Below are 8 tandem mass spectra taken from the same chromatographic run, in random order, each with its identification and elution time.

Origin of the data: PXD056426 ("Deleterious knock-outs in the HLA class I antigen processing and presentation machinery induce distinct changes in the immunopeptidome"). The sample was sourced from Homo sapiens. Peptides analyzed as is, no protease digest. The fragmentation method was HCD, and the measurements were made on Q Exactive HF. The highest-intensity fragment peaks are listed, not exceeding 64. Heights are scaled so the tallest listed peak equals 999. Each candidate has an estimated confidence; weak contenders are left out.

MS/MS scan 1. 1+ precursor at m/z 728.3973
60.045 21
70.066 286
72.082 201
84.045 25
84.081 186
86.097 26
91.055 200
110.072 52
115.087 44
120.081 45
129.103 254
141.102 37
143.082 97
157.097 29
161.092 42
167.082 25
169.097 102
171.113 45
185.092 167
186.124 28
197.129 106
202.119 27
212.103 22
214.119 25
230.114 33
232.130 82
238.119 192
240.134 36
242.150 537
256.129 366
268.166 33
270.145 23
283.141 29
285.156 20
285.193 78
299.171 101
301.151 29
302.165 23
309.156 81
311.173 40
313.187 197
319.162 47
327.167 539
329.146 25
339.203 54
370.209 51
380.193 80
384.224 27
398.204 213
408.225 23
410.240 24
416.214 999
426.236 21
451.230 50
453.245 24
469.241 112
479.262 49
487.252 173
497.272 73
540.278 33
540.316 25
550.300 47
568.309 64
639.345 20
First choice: AAVAPSAAA [99%]
Ion assignments:
161.092,y2
232.130,y3
319.162,y4
416.214,y5
487.252,y6
143.082,b2
242.150,b3
313.187,b4
410.240,b5
497.272,b6
568.309,b7
639.345,b8
214.119,y3-H2O
301.151,y4-H2O
398.204,y5-H2O
469.241,y6-H2O
479.262,b6-H2O
550.300,b7-H2O
115.087,a2
285.193,a4
540.316,a7
141.102,internal AP-CO
157.097,internal PS-CO
167.082,internal PS-H2O
169.097,internal AP
171.113,internal AV
185.092,internal PS
212.103,internal SAA-H2O
230.114,internal SAA
238.119,internal APS-H2O
256.129,internal APS
268.166,internal VAP
327.167,internal APSA
339.203,internal AVAP
60.045,Imm-S
70.066,Imm-P
72.082,Imm-V
RT (min): 38.7

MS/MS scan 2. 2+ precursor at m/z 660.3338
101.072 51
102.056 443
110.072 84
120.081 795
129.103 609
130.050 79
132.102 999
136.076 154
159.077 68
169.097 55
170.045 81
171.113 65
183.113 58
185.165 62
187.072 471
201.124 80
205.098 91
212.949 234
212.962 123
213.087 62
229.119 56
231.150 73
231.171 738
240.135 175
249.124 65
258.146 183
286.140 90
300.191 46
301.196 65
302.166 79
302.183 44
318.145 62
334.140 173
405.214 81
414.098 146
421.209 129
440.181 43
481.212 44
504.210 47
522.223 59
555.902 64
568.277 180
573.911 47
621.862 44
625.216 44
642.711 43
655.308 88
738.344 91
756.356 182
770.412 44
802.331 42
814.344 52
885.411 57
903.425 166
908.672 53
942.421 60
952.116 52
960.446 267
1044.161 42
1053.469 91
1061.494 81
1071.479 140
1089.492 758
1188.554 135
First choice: KEYFSTFGEVL [99%]
Ion assignments:
132.102,y1
231.171,y2
258.146,b2
421.209,b3
568.277,b4
655.308,b5
756.356,b6
903.425,b7
960.446,b8
1089.492,b9
1188.554,b10
240.135,b2-H2O
738.344,b6-H2O
885.411,b7-H2O
1071.479,b9-H2O
1061.494,a9
159.077,internal GE-CO
187.072,internal GE
201.124,internal EV-CO
205.098,internal FG
229.119,internal EV
249.124,internal TF
286.140,internal GEV
334.140,internal FGE
440.181,internal EYF
102.056,Imm-E
120.081,Imm-F
136.076,Imm-Y
RT (min): 97.9

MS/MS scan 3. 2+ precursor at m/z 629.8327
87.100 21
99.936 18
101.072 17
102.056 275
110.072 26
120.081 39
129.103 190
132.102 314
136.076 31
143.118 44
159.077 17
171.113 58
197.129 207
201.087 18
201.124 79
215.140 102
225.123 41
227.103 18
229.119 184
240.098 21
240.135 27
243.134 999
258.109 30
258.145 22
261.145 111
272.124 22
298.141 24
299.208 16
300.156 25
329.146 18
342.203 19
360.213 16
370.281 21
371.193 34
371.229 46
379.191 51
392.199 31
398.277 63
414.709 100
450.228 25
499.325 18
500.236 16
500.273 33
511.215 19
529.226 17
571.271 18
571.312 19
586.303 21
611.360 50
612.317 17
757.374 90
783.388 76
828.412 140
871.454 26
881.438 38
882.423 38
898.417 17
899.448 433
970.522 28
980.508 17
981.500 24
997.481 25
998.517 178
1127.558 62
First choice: KEIEQEAAVEL [99%]
Ion assignments:
132.102,y1
261.145,y2
360.213,y3
258.145,b2
371.229,b3
500.273,b4
757.374,b6
379.191,b6^2+
828.412,b7
414.709,b7^2+
899.448,b8
450.228,b8^2+
998.517,b9
1127.558,b10
243.134,y2-H2O
342.203,y3-H2O
240.135,b2-H2O
881.438,b8-H2O
882.423,b8-NH3
980.508,b9-H2O
871.454,a8
970.522,a9
143.118,internal AV-CO
171.113,internal AV
201.087,internal EA
201.124,internal VE-CO
229.119,internal VE
240.098,internal EQ-H2O
258.109,internal EQ
272.124,internal EAA
300.156,internal AVE
329.146,internal QEA
371.193,internal IEQ
500.236,internal EIEQ
101.072,Imm-Q
102.056,Imm-E
RT (min): 65.7

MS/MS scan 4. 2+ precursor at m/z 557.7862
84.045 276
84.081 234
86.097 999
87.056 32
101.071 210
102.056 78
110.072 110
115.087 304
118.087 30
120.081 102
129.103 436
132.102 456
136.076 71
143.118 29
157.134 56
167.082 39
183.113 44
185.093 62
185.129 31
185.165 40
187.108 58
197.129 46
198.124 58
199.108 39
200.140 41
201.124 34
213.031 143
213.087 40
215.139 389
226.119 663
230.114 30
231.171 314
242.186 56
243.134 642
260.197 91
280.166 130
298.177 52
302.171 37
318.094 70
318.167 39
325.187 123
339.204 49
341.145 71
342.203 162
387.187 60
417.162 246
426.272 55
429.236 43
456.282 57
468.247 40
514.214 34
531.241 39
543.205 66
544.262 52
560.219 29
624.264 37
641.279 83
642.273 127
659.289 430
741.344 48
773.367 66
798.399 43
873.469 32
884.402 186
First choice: LEVSDDPQVL [99%]
Ion assignments:
132.102,y1
231.171,y2
456.282,y4
773.367,y7
243.134,b2
342.203,b3
429.236,b4
544.262,b5
659.289,b6
884.402,b8
641.279,b6-H2O
215.139,a2
185.093,internal DP-CO
187.108,internal VS
198.124,internal PQ-CO
213.087,internal DP
226.119,internal PQ
318.094,internal SDD
325.187,internal PQV
341.145,internal DPQ
417.162,internal VSDD
84.045,Imm-E-H2O
86.097,Imm-L/I
101.071,Imm-Q
102.056,Imm-E
RT (min): 85.2

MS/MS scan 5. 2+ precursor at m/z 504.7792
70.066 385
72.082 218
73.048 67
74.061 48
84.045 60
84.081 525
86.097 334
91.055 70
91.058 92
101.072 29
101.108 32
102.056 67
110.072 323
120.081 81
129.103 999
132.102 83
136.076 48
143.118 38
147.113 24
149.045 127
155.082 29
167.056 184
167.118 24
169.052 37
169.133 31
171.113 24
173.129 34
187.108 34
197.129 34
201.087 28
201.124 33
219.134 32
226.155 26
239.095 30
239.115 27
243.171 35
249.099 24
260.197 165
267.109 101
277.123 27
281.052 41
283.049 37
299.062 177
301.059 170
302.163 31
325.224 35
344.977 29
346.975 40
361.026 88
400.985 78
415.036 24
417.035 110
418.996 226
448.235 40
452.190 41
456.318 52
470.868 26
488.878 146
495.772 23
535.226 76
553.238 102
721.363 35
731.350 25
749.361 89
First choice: HENATPVKL [99%]
Ion assignments:
132.102,y1
260.197,y2
456.318,y4
267.109,b2
452.190,b4
553.238,b5
277.123,b5^2+
749.361,b7
243.171,y2-NH3
249.099,b2-H2O
535.226,b5-H2O
731.350,b7-H2O
239.115,a2
721.363,a7
495.772,precursor-H2O^2+
325.224,internal PVK
70.066,Imm-P
72.082,Imm-V
74.061,Imm-T
84.045,Imm-E-H2O
84.081,Imm-K-NH3
86.097,Imm-L/I
101.108,Imm-K
102.056,Imm-E
110.072,Imm-H
RT (min): 40.4

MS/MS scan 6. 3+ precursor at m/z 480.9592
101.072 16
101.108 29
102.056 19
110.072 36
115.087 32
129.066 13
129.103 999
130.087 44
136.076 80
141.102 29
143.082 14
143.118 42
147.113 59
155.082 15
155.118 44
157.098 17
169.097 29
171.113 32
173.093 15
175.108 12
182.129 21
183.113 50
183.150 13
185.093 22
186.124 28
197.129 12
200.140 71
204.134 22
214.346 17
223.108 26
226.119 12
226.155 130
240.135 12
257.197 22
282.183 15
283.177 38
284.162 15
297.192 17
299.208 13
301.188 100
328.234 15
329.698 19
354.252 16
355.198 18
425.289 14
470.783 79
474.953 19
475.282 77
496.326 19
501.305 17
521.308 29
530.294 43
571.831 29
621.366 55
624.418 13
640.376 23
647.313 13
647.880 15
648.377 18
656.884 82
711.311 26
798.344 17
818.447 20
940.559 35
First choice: KAVTTPGKKGATPGK [99%]
Ion assignments:
147.113,y1
204.134,y2
301.188,y3
530.294,y6
329.698,y7^2+
940.559,y10
470.783,y10^2+
521.308,y11^2+
571.831,y12^2+
621.366,y13^2+
656.884,y14^2+
200.140,b2
299.208,b3
501.305,b5
647.880,b14^2+
129.103,y1-H2O
130.087,y1-NH3
186.124,y2-H2O
283.177,y3-H2O
284.162,y3-NH3
640.376,y7-H2O
648.377,y14-NH3^2+
182.129,b2-H2O
183.113,b2-NH3
282.183,b3-NH3
141.102,b3-H2O^2+
101.108,a1
474.953,precursor-H2O^3+
475.282,precursor-NH3^3+
RT (min): 11.8

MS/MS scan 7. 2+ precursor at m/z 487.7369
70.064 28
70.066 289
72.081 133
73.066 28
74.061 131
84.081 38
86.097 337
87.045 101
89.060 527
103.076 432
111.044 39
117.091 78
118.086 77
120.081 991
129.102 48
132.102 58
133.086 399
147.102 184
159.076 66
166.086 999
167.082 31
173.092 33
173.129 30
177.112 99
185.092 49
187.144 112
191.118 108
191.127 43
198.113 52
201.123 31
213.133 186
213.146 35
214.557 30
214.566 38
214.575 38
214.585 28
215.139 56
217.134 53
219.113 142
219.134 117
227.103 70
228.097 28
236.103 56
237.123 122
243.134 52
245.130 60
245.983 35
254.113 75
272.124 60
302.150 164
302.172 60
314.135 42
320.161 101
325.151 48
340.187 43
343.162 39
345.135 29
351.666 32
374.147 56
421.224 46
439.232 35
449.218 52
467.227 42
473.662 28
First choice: FATFPSSAF [95%]
Ion assignments:
166.086,y1
237.123,y2
219.113,b2
320.161,b3
467.227,b4
302.150,b3-H2O
449.218,b4-H2O
191.118,a2
439.232,a4
254.113,internal PSS-H2O
272.124,internal PSS
343.162,internal PSSA
70.066,Imm-P
74.061,Imm-T
120.081,Imm-F
RT (min): 103.7

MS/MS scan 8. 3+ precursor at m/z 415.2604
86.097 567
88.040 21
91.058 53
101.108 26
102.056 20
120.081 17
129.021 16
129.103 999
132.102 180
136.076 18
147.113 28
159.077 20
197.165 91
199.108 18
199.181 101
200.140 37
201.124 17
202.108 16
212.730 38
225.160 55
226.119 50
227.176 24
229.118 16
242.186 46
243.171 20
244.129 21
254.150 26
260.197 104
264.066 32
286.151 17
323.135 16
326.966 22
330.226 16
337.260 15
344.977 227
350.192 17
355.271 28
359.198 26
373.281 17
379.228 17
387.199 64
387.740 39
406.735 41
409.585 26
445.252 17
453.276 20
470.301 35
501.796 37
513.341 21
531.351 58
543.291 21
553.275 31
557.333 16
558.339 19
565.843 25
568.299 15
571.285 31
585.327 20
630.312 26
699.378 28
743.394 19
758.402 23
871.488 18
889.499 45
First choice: KLIDIVSSQKI [95%]
Ion assignments:
132.102,y1
260.197,y2
387.740,y7^2+
889.499,y8
445.252,y8^2+
501.796,y9^2+
558.339,y10^2+
242.186,b2
355.271,b3
470.301,b4
243.171,y2-NH3
379.228,y7-NH3^2+
871.488,y8-H2O
225.160,b2-NH3
337.260,b3-H2O
453.276,b4-NH3
101.108,a1
409.585,precursor-NH3^3+
86.097,Imm-L/I
88.040,Imm-D
RT (min): 58.4